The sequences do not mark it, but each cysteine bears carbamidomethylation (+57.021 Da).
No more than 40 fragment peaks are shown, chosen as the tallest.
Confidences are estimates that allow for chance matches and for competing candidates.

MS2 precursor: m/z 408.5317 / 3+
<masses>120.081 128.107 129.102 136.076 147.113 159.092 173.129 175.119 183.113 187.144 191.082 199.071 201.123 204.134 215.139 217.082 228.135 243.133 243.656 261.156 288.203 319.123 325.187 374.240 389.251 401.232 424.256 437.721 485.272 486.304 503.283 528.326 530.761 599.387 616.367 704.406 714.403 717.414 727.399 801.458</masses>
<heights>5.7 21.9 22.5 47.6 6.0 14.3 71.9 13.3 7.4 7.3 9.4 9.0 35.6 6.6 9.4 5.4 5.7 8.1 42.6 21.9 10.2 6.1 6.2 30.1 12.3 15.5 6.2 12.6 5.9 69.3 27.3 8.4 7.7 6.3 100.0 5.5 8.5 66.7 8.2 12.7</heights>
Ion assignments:
- imm Y, 136.076
- y1-H2O, 129.102
- imm W, 159.092
- y6(2+), 437.721
- y5, 714.403
- y4, 528.326
- y7(2+), 530.761
- y1, 147.113
Rank 1: YWCWQRPK, 0.90
Modified residues: only the fixed ones; Elemental formula: C58H78N16O12S; Precursor error: +2.2 ppm; Explained intensity: 16%; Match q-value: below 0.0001; Protein: Gasdermin-E (Gsdme, Q9Z2D3); Neutral mass: 1222.573 Da; Order not shown by the fragments: Q5-P7

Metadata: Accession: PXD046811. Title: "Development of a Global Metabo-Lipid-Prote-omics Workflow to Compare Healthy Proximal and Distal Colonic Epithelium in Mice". Taxonomy: Mus musculus. Sample conditions: genotype: wild type; health: healthy. Protease for the digest: trypsin. Fragment spectra were generated by HCD and measured on Q Exactive HF-X.